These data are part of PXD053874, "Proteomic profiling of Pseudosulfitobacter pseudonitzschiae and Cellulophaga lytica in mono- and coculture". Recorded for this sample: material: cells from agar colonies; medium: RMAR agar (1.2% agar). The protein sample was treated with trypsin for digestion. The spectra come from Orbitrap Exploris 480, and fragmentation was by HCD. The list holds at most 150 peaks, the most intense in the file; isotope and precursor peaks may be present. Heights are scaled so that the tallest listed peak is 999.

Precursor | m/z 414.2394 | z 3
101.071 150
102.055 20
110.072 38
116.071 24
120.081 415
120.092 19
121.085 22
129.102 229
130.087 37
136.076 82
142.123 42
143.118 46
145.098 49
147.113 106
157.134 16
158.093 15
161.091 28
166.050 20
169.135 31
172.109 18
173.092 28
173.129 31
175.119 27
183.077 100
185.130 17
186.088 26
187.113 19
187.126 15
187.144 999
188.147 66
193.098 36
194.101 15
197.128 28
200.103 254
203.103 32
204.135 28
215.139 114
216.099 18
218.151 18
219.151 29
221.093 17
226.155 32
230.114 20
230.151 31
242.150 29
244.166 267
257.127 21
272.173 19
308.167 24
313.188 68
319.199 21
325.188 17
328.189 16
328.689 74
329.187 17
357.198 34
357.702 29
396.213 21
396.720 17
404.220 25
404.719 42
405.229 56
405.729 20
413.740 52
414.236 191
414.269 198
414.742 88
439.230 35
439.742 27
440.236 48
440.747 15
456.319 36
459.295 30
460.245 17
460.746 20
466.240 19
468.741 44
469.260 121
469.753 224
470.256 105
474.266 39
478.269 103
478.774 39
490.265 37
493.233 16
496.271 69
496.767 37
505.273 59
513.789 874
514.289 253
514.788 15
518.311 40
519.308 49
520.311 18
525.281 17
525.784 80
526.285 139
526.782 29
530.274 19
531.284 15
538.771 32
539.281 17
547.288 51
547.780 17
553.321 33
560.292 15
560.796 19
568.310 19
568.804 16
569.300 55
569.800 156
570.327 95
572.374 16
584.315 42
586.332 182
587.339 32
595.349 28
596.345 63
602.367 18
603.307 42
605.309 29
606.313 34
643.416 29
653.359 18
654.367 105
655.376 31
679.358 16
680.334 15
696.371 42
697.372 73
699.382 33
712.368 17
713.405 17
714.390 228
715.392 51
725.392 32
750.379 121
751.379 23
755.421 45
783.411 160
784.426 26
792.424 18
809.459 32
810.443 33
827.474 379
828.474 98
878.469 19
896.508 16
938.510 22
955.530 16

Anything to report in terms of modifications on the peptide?
No.

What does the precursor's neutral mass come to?
It comes to 1239.696 Da, via (m/z − 1.00728) × 3.

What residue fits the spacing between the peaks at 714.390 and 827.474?
Observed 113.084, residue mass 113.084, matched to leucine or isoleucine (L/I).

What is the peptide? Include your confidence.
TIAQLQGREPK 99%

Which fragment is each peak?
a2 = 187.144 | y9^2 = 513.789 | y7 = 827.474 | y2 = 244.166 | internal-AQ = 200.103 | y9^2 M+1 = 514.289 | y1-18 = 129.102 | y6 = 714.390 | y8-17^2 = 469.753 | prec^3 = 414.236 | y5 = 586.332 | immonium Q = 101.071 | y8-18^2 = 469.260 | b2 = 215.139 | y1 = 147.113 | y8-17^2 M+1 = 470.256 | y8^2 = 478.269 | y7 M+1 = 828.474 | y10^2 = 570.327 | internal-IAQ = 313.188 | a2 M+1 = 188.147 | y9-17^2 = 505.273 | y5-17 = 569.300 | y6 M+1 = 715.392 | y8^2 M+1 = 478.774 | y1-17 = 130.087 | b9-18^2 = 490.265 | y7-17 = 810.443 | y5 M+1 = 587.339 | y2-18 = 226.155 | y7-18 = 809.459 | internal-QL = 242.150 | b2-18 = 197.128 | internal-QG = 186.088 | y8-17 = 938.510 | immonium E = 102.055 | internal-AQ-28 = 172.109 | internal-IA = 185.130 | internal-IA-28 = 157.134 | y8 = 955.530 | y9^2 M+2 = 514.788 | internal-QG-28 = 158.093
Probable second peptide in the scan: FNTKFEAQQK [z=3] - y4 = 474.266 | y5 = 603.307 | y6 = 750.379 | y7 = 878.469